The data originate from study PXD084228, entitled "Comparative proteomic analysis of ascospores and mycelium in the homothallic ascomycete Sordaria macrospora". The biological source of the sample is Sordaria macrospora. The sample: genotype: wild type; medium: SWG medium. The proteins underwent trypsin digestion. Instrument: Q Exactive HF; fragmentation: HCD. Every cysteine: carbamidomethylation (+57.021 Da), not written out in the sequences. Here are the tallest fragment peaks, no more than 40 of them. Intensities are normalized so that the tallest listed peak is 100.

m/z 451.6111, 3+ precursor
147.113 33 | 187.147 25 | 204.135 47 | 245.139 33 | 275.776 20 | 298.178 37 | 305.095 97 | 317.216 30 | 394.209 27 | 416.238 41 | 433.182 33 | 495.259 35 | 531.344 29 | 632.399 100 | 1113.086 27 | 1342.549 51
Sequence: TPPGAAIITTLLGK
Reliability: 90%
Competing matches: none close
Modifications: none; Formula: C62H109N15O18; Calculated mass: 1351.8075 Da; Precursor error: +2.9 ppm; Intensity explained: 45%; Cleavages seen: 6 of 13; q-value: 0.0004
Matched peaks: 147.113 is y(1) | 204.135 is y(2) | 317.216 is y(3) | 394.209 is internal PPGAA | 495.259 is b(6) | 531.344 is y(5) | 632.399 is y(6)